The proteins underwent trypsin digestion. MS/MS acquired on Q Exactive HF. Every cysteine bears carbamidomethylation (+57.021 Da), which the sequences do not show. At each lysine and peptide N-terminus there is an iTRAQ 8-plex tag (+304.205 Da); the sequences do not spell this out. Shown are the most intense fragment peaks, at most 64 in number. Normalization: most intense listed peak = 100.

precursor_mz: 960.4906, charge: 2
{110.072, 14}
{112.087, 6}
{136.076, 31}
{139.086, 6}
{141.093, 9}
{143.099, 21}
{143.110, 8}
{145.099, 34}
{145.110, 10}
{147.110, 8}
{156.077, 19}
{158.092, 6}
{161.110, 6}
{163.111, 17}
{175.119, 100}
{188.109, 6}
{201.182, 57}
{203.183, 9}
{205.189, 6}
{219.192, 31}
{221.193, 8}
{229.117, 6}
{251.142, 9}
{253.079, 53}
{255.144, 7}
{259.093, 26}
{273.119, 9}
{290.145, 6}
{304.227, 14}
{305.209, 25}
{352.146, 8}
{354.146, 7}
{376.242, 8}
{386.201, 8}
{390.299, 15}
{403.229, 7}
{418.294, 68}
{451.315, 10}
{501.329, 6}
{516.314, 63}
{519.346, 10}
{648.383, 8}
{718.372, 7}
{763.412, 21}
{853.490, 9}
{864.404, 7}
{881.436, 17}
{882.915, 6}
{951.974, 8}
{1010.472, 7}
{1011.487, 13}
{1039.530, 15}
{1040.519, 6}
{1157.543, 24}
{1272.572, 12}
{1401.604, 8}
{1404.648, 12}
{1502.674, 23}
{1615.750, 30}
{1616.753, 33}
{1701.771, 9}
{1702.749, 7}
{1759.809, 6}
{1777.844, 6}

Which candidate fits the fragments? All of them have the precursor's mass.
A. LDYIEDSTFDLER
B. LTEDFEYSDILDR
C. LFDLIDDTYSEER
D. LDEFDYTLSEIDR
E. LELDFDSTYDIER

B (LTEDFEYSDILDR). Compare the matched b and y ions: 3 for A, 17 for B, 3 for C, 5 for D and 3 for E.

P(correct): 0.90
Peak labels:
immonium R-17: 112.087
immonium Y: 136.076
y1-17: 158.092
y1: 175.119
internal DI: 229.117
y2-17: 273.119
y2: 290.145
cleaved tag: 305.209
y3-17: 386.201
a1: 390.299
y3: 403.229
b1: 418.294
b2-18: 501.329
y4: 516.314
b2: 519.346
b3: 648.383
y6: 718.372
b4: 763.412
y7-17: 864.404
y7: 881.436
parent-17(2+): 951.974
y8: 1010.472
b6: 1039.530
y9: 1157.543
y10: 1272.572
y11: 1401.604
b9: 1404.648
y12: 1502.674